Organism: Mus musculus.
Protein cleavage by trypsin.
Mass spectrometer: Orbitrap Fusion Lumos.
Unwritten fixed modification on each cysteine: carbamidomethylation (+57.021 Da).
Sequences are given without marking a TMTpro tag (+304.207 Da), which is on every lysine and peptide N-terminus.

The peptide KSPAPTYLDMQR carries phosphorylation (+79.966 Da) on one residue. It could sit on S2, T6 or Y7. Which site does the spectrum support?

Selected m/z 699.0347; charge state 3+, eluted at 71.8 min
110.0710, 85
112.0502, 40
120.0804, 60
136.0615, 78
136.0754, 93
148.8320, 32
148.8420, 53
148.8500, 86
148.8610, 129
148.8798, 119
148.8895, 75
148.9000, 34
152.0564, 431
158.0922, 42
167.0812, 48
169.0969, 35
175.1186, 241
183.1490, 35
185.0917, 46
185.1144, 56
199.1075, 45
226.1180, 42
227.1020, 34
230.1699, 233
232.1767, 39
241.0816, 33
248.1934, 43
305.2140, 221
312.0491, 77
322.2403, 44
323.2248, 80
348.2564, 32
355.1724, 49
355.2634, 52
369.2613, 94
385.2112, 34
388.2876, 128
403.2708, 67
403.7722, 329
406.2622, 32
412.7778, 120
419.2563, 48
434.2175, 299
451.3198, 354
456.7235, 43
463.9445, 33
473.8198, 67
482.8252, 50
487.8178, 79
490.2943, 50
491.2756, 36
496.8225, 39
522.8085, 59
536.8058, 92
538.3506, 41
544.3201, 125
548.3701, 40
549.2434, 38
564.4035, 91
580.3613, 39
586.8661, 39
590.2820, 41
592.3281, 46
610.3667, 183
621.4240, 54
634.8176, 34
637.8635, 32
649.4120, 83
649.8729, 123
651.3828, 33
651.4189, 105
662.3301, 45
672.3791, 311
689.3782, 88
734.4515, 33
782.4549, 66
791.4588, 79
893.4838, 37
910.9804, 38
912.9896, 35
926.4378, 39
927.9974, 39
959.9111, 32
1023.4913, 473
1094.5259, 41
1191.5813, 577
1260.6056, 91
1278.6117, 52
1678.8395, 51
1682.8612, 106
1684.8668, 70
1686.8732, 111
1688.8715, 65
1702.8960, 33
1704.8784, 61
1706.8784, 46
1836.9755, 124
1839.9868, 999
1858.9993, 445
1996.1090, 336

Agreement with b4++ at 536.8058, y8 at 1023.4913 and y10 at 1191.5813 is found for S2 but not for T6. ion(s): b4++ at 536.8058, y8 at 1023.4913 and y10 at 1191.5813 | fits: S2 | does not fit: Y7. site: S2 | peptide: KS(+79.97)PAPTYLDMQR.

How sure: near certain
Explained peaks: [(136.0754, "Y immonium"), (158.0922, "y1-NH3"), (175.1186, "y1"), (305.2140, "tag ion"), (369.2613, "b1++"), (403.7722, "b2-H3PO4++"), (434.2175, "y3"), (487.8178, "b4-H3PO4++"), (536.8058, "b4++"), (549.2434, "y4"), (586.8661, "b6-H3PO4++"), (590.2820, "internal-PTYLD"), (662.3301, "y5"), (782.4549, "b9-H3PO4++"), (926.4378, "y7"), (1023.4913, "y8"), (1094.5259, "y9"), (1191.5813, "y10"), (1260.6056, "y11-H3PO4")]